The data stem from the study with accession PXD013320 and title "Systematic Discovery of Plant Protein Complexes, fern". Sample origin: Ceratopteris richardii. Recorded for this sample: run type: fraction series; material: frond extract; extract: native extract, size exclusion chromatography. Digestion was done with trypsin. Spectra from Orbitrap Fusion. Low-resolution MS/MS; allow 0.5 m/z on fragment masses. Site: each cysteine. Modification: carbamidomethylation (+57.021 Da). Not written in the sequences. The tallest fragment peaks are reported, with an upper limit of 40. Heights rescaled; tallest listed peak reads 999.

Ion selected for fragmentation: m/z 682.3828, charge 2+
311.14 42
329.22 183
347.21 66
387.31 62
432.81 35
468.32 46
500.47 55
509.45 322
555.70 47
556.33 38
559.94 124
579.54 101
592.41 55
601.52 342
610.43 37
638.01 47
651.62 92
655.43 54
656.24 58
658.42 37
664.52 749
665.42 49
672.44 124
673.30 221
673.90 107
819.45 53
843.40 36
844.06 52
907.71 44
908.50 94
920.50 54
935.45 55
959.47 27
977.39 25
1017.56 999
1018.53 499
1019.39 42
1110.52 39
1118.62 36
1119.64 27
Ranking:
* GSTTPTFATIVLR | 99%
Molecular formula: C61H102N16O19
Calculated mass: 1362.7507 Da
Intensity explained: 64%
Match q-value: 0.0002
Protein: Glucose-6-phosphate 1-dehydrogenase (KP509_22G049900, A0A8T2S4Z9)
Protein positions: 330-342
Measured neutral mass: 1362.751 Da
Stretches of unproven order: G1-S2, V11-R13
Ion assignments:
311.14 42 unassigned
329.22 183 b4-H2O
347.21 66 b4
387.31 62 y3
432.81 35 unassigned
468.32 46 unassigned
500.47 55 y4
509.45 322 y9++
555.70 47 unassigned
556.33 38 unassigned
559.94 124 y10++
579.54 101 unassigned
592.41 55 unassigned
601.52 342 y5
610.43 37 y11++
638.01 47 unassigned
651.62 92 unassigned
655.43 54 y6-NH3
656.24 58 unassigned
658.42 37 unassigned
664.52 749 unassigned
665.42 49 unassigned
672.44 124 y6
673.30 221 parent-H2O++
673.90 107 unassigned
819.45 53 y7
843.40 36 unassigned
844.06 52 unassigned
907.71 44 unassigned
908.50 94 unassigned
920.50 54 y8
935.45 55 unassigned
959.47 27 b10-H2O
977.39 25 b10
1017.56 999 y9
1018.53 499 y9 isotope
1019.39 42 unassigned
1110.52 39 unassigned
1118.62 36 y10
1119.64 27 y10 isotope